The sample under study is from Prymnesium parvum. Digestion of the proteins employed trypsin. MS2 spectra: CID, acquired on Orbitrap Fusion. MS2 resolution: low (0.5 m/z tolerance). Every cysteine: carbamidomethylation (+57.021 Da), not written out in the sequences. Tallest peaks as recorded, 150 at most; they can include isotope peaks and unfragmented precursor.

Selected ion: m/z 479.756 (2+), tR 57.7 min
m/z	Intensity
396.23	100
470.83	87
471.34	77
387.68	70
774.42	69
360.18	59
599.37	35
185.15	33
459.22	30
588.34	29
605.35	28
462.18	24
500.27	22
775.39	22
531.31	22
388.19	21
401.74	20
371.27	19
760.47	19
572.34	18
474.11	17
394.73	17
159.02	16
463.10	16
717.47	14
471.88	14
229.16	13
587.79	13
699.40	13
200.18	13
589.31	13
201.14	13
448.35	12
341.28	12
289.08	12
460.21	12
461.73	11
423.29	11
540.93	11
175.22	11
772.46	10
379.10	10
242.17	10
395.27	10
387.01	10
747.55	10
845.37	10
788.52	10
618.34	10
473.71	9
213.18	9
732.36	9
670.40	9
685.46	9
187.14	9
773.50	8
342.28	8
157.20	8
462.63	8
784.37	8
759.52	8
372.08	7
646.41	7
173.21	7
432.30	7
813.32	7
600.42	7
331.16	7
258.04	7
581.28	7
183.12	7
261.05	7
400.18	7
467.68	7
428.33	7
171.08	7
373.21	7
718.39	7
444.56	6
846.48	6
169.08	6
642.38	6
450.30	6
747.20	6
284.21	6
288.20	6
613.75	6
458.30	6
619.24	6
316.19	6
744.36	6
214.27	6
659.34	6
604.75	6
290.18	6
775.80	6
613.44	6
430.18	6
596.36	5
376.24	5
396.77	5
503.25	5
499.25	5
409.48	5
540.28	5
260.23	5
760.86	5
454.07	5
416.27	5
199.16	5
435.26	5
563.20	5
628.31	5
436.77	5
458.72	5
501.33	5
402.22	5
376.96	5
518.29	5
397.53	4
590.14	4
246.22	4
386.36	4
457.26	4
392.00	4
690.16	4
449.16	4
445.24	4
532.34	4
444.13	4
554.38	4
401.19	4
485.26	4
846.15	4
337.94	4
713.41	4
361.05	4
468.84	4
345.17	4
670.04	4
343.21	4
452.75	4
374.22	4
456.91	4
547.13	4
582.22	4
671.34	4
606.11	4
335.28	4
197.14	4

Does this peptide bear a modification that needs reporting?
Negative.

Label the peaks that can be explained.
175.22: y1 | 289.08: y2 | 360.18: y3 | 459.22: y4 | 588.34: y5 | 774.42: y6 | 387.68: y6 2+ | 845.37: y7 | 423.29: y7 2+ | 185.15: b2 | 371.27: b3 | 500.27: b4 | 599.37: b5 | 670.40: b6 | 784.37: b7 | 581.28: b5-H2O | 157.20: a2 | 470.83: precursor-H2O 2+ | 159.02: W immonium | 361.05: y3 iso1 | 460.21: y4 iso1 | 501.33: b4 iso1 | 589.31: y5 iso1 | 600.42: b5 iso1 | 671.34: b6 iso1 | 775.39: y6 iso1

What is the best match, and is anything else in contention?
{"IAWEVANR": "99%"}

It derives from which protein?
Dynein-1, subspecies f (AB1Y20_002408, A0AB34JBM8), residues 589 to 596.

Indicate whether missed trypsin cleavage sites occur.
None present.

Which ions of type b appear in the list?
b2, b3, b4, b5, b6 and b7.

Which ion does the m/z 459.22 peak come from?
m/z 459.22 is identified as y4, representing the last 4 residues (VANR), charge 1+.